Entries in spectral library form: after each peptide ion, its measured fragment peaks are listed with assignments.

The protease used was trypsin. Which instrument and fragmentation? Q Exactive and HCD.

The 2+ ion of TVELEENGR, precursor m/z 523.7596
101.071[853]
102.055[510] "imm. E"
110.072[134]
128.108[404]
129.103[381]
138.092[120]
155.118[617]
158.093[168] "y1-NH3"
159.113[379]
173.129[10000] "a2"
173.146[152]
175.119[911] "y1"
182.129[1605]
183.113[1682] "b2-H2O"
187.109[120]
197.129[583]
200.140[1956]
201.124[2981] "b2"
210.124[809]
211.107[173] "VE-H2O internal"
213.089[105]
215.139[563] "EL-CO internal"
217.086[120]
225.123[137] "EL-H2O internal"
228.135[362]
229.119[122] "VE internal"
232.141[313] "y2"
243.135[384] "EL internal"
244.166[344]
297.156[399]
298.138[273]
330.166[933] "b3"
346.183[613] "y3"
361.181[759]
365.220[330]
383.230[148]
393.215[164]
475.227[1212] "y4"
490.228[1221]
505.755[146]
506.253[157]
514.755[2864] "prec-H2O++"
586.262[151] "y5-H2O"
601.261[380]
602.252[126]
604.269[1901] "y5"
619.269[3267]
646.358[102]
717.353[2603] "y6"
732.350[768]
819.386[4880]
828.389[997] "y7-H2O"
829.380[404]
845.433[127]
846.397[7153] "y7"
859.425[144]
918.454[309]
929.429[115]
945.472[141] "y8"
Estimated probability: 99%